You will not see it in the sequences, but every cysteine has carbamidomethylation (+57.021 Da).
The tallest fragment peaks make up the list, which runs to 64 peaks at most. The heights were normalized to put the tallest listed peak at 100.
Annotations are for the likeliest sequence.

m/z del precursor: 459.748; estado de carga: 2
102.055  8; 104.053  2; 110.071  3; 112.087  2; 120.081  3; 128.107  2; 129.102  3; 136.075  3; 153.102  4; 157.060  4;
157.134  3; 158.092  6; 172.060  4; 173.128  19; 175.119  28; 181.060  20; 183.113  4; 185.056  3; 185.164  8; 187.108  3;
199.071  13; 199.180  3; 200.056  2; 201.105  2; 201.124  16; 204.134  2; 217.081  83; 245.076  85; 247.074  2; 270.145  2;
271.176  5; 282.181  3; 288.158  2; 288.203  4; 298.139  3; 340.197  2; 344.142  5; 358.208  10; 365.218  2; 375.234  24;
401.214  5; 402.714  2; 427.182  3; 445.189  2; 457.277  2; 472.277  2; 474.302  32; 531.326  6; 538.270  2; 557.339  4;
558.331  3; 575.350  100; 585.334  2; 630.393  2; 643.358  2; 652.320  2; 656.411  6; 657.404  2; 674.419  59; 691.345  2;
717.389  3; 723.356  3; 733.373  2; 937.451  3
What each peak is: {"102.055": "imm(E)", "112.087": "imm(R-NH3)", "158.092": "y1-NH3", "173.128": "internal VT-CO", "175.119": "y1", "183.113": "internal VT-H2O", "187.108": "internal VS", "201.124": "internal VT", "217.081": "a2", "245.076": "b2", "271.176": "y2-NH3", "288.203": "y2", "344.142": "b3", "358.208": "y3-NH3", "375.234": "y3", "427.182": "b4-H2O", "445.189": "b4", "457.277": "y4-NH3", "474.302": "y4", "557.339": "y5-H2O", "575.350": "y5", "656.411": "y6-H2O", "674.419": "y6"}
Possible identities:
* DEVTVSLR, 99%
PTMs: none | Calculated mass: 917.4818 Da | Backbone bonds with an ion: 6 of 7 | Species: Cupriavidus metallidurans | Neutral mass: 917.481 Da
Further peaks fit a co-eluting peptide: VLPMDVANHPER, 3+, precursor 459.90. Ions: y3 401.214, y4 538.270, y5 652.320, y6 723.356, y8 937.451

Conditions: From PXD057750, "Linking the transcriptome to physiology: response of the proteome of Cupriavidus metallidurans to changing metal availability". The analysed material came from Cupriavidus metallidurans CH34. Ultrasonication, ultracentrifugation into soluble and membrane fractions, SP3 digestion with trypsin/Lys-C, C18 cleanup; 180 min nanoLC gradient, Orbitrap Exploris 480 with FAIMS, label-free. Conditions of this sample: medium: Tris-buffered mineral salt medium with sodium gluconate. Protease used: trypsin. MS/MS on Orbitrap Exploris 480, fragmentation by HCD.